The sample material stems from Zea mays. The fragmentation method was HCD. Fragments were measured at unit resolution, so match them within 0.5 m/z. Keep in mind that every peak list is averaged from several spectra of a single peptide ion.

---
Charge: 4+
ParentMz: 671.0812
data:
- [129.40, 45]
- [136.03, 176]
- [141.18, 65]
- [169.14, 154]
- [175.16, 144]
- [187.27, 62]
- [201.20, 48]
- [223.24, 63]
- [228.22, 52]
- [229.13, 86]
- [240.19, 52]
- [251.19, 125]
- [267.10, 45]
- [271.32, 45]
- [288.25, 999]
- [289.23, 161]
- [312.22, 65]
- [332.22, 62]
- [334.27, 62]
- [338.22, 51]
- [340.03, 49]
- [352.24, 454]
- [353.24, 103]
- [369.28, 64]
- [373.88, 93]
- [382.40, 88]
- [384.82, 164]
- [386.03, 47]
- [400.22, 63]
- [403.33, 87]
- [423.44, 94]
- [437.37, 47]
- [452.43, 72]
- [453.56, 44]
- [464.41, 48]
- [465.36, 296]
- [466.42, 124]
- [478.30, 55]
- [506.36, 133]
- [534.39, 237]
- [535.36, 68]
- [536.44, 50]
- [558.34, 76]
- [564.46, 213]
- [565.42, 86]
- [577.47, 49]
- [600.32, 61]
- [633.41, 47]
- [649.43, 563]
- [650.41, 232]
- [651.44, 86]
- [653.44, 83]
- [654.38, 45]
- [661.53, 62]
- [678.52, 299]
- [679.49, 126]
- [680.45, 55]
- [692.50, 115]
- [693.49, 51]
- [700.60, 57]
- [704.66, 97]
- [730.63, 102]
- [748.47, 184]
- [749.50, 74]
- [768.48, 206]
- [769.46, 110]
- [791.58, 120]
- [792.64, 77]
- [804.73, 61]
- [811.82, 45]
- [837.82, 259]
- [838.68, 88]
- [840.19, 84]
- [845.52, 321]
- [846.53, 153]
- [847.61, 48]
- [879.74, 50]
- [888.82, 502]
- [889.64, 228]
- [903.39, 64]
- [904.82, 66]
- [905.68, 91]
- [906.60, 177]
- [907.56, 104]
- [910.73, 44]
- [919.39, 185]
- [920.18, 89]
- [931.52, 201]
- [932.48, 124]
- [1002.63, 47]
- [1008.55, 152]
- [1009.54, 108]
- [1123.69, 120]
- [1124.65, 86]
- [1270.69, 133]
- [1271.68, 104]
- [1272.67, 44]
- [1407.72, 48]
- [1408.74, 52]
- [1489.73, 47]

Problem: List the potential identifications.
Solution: TIHIVNLDPAAEHFDYPVDMDIR [99%]

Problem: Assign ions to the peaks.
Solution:
175.16 → y1
288.25 → y2
403.33 → y3
534.39 → y4
649.43 → y5
748.47 → y6
845.52 → y7
423.44 → y7^2+
1008.55 → y8
1123.69 → y9
1270.69 → y10
1407.72 → y11
704.66 → y11^2+
840.19 → y14^2+
888.82 → y15^2+
1002.63 → y17^2+
352.24 → b3
465.36 → b4
564.46 → b5
678.52 → b6
791.58 → b7
906.60 → b8
837.82 → b15^2+
919.39 → b16^2+
271.32 → y2-NH3
334.27 → b3-H2O
661.53 → b6-NH3
187.27 → a2
437.37 → a4
136.03 → Imm-Y
353.24 → b3 M+1
466.42 → b4 M+1
535.36 → y4 M+1
565.42 → b5 M+1
650.41 → y5 M+1
679.49 → b6 M+1
749.50 → y6 M+1
792.64 → b7 M+1
846.53 → y7 M+1
907.56 → b8 M+1
1009.54 → y8 M+1
1124.65 → y9 M+1
1271.68 → y10 M+1
1408.74 → y11 M+1